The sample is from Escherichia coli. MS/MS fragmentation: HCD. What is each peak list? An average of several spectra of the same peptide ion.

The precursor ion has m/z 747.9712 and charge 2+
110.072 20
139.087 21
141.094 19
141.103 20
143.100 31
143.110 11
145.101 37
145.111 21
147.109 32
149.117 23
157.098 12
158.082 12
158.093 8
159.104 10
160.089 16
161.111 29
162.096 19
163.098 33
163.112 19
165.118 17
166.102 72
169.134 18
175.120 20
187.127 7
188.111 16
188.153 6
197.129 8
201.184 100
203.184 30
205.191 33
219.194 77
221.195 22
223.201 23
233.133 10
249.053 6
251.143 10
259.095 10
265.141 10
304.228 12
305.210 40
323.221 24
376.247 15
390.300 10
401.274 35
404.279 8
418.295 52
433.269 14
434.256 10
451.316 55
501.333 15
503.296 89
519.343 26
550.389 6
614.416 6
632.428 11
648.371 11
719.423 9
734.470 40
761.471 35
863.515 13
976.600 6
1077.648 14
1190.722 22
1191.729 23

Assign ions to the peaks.
y1+ 451.316, y2+ 550.389, y4+ 734.470, y5+ 863.515, y6+ 976.600, y7+ 1077.648, b1+ 418.295, b2+ 519.343, b3+ 632.428, b4+ 761.471, b2-H2O+ 501.333, b3-H2O+ 614.416, a1+ 390.300, cleaved tag 305.210

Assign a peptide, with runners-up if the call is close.
[iTRAQ8plex]-LTIEPSVK[iTRAQ8plex]
Confidence: 99%

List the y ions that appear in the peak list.
y1, y2, y4, y5, y6 and y7.